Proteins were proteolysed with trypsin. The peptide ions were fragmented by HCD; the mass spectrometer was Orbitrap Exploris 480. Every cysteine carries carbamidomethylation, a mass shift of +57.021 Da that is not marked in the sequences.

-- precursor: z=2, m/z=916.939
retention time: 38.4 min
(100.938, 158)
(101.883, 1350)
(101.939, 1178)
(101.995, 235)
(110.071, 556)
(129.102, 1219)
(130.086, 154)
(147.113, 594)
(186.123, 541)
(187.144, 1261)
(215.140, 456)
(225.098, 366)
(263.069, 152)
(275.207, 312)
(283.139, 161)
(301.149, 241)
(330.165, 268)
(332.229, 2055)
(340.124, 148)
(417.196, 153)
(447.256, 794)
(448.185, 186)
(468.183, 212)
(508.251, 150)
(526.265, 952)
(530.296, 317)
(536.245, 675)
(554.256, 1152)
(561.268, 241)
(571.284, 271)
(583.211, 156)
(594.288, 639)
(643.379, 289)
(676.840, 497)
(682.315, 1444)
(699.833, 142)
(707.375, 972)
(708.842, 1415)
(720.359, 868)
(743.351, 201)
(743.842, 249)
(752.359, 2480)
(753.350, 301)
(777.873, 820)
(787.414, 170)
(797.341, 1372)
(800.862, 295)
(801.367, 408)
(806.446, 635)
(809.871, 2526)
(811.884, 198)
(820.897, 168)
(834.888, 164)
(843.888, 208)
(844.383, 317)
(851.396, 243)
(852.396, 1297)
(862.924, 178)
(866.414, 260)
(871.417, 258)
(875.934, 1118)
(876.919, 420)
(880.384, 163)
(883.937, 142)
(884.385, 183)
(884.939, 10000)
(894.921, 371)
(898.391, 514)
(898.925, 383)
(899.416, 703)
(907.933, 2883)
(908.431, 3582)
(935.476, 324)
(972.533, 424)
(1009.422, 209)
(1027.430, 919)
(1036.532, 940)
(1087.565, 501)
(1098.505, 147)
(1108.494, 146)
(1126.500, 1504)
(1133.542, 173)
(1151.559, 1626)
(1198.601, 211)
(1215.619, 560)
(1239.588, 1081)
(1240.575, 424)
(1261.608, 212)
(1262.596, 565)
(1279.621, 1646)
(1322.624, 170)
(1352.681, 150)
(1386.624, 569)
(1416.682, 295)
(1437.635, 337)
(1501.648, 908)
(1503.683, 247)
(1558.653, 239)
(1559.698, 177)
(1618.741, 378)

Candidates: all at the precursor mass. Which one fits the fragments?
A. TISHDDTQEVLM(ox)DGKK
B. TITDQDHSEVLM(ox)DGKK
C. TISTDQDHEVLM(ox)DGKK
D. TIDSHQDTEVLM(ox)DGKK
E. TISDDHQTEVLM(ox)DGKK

Which one? D, TIDSHQDTEVLM(ox)DGKK. Counting the matched b and y ions gives 22 for A, 20 for B, 20 for C, 30 for D and 25 for E.

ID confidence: almost certain
Peaks accounted for:
147.11 → y1 +K
275.21 → y2 +K
332.23 → y3 +G
447.26 → y4 +D
594.29 → y5 +M(ox)
707.38 → y6 +L
806.45 → y7 +V
1036.53 → y9 +TE
1151.56 → y10 +D
1279.62 → y11 +Q
1416.68 → y12 +H
708.84 → y12^2+
752.36 → y13^2+ +S
1618.74 → y14 +D
809.87 → y14^2+
866.41 → y15^2+ +I
215.14 → b2 +TI
330.17 → b3 +D
417.20 → b4 +S
554.26 → b5 +H
682.32 → b6 +Q
797.34 → b7 +D
898.39 → b8 +T
1027.43 → b9 +E
1126.50 → b10 +V
1239.59 → b11 +L
1386.62 → b12 +M(ox)
1501.65 → b13 +D
1558.65 → b14 +G
843.89 → b15^2+ +K
129.10 → y1-H2O
130.09 → y1-NH3
530.30 → y5-CH4SO
643.38 → y6-CH4SO
972.53 → y9-CH4SO
1087.57 → y10-CH4SO
1133.54 → y10-H2O
1215.62 → y11-CH4SO
1261.61 → y11-H2O
1262.60 → y11-NH3
1352.68 → y12-CH4SO
676.84 → y12-CH4SO^2+
699.83 → y12-H2O^2+
720.36 → y13-CH4SO^2+
743.35 → y13-H2O^2+
743.84 → y13-NH3^2+
777.87 → y14-CH4SO^2+
800.86 → y14-H2O^2+
801.37 → y14-NH3^2+
536.25 → b5-H2O
880.38 → b8-H2O
1009.42 → b9-H2O
1108.49 → b10-H2O
1322.62 → b12-CH4SO
834.89 → b15-H2O^2+
187.14 → a2
526.27 → a5
1098.51 → a10
884.94 → parent-CH4SO^2+
907.93 → parent-H2O^2+
908.43 → parent-NH3^2+
186.12 → GK internal
225.10 → SH internal
263.07 → M(ox)D internal
301.15 → DGK internal
340.12 → DSH internal
448.19 → M(ox)DGK internal
468.18 → DSHQ internal
110.07 → H immonium
844.38 → b15^2+ M+1